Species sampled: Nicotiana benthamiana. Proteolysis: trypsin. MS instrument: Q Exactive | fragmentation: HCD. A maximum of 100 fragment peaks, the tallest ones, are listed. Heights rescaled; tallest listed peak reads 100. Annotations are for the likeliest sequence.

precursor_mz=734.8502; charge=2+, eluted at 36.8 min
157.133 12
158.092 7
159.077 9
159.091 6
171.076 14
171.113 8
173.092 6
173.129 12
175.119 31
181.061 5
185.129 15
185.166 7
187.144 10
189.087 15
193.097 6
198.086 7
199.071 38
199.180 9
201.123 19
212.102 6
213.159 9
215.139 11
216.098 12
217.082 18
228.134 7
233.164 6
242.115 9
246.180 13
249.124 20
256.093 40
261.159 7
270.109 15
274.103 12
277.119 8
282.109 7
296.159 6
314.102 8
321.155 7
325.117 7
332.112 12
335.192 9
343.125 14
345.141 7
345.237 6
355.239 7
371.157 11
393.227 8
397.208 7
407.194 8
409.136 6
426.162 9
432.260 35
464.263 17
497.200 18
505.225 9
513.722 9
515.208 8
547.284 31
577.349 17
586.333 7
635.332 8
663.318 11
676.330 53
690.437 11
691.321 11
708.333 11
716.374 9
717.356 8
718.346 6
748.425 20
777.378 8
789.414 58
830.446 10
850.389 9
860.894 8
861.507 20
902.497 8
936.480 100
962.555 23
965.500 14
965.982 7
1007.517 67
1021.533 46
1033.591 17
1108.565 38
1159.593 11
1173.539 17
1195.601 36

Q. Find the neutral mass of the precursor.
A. 1467.686 Da; that is (m/z − 1.00728) times 2.

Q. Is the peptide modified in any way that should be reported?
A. None.

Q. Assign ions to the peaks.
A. y2 (246.180) | y3 (432.260) | y4 (547.284) | y5 (676.330) | y6 (789.414) | y7 (936.480) | y8 (1007.517) | y9 (1108.565) | y10 (1195.601) | b3 (274.103) | b3-H2O (256.093) | b4-H2O (343.125) | b6-H2O (515.208) | int. STAF (407.194) | int. FIED (505.225) | imm W (159.091)

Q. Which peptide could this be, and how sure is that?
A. GSESTAFIEDWVK (confidence 99%)

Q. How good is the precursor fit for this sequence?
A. m/z calculated: 734.8514. Resulting error: -1.6 ppm.

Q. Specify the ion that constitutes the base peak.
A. The ion at m/z 936.480 is y7, corresponding to the last 7 residues (FIEDWVK), charge 1+.